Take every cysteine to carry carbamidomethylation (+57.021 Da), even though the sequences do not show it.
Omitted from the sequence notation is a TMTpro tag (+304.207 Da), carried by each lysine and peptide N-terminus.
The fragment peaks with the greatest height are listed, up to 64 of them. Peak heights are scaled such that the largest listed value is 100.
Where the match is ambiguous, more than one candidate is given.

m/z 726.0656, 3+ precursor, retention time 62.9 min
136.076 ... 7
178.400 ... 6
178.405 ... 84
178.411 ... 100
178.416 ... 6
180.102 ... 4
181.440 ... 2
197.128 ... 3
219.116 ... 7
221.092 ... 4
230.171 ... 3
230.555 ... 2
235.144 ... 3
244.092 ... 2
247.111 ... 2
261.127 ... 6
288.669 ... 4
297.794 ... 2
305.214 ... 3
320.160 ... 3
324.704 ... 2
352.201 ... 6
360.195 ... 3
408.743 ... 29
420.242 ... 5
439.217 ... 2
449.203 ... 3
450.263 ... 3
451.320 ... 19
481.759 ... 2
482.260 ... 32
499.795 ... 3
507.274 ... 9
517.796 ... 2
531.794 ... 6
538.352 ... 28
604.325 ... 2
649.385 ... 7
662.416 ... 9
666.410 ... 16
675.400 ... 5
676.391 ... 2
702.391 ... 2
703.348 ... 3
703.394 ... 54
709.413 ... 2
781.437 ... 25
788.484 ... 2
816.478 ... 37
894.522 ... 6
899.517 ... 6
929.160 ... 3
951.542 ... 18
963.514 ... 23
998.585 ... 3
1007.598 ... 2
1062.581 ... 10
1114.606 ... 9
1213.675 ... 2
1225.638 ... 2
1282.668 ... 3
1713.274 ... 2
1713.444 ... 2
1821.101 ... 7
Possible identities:
#1 DSPVLM(ox)VYGLDQSK 99%
Formula: C84[13C]14H160N18[15N]4O30S | Mass error: +0.3 ppm | Share of listed intensity explained: 50% | Bond coverage: 13 of 13 | Specificity: one end was not made by the enzyme
Annotated peaks: [(136.076, "immonium Y"), (197.128, "PV internal"), (219.116, "M(ox)V-CO internal"), (221.092, "YG internal"), (244.092, "DQ internal"), (247.111, "M(ox)V internal"), (261.127, "LM(ox) internal"), (305.214, "cleaved tag"), (320.160, "VYG internal"), (324.704, "y3-H2O++"), (360.195, "VLM(ox) internal"), (420.242, "b1"), (449.203, "YGLD internal"), (451.320, "y1"), (507.274, "b2"), (538.352, "y2"), (604.325, "b3"), (649.385, "y3-NH3"), (666.410, "y3"), (675.400, "a4"), (703.394, "b4"), (781.437, "y4"), (788.484, "a5"), (816.478, "b5"), (894.522, "y5"), (899.517, "b6-CH4SO"), (951.542, "y6"), (963.514, "b6"), (998.585, "b7-CH4SO"), (1062.581, "b7"), (1114.606, "y7"), (1213.675, "y8"), (1225.638, "b8"), (1282.668, "b9")]

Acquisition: The biological source of the sample is Homo sapiens. The sample: strain: HCT116; material: cell lysate; extract: soluble fraction after 48-58 °C heat gradient; multiplexed treatments: water control, O-acetyl-ADP-ribose, ADP-ribose, nicotinamide, NAD, AMP (1 mM each). Proteins were digested with trypsin. Fragmentation was carried out by HCD, with Orbitrap Fusion Lumos as the instrument.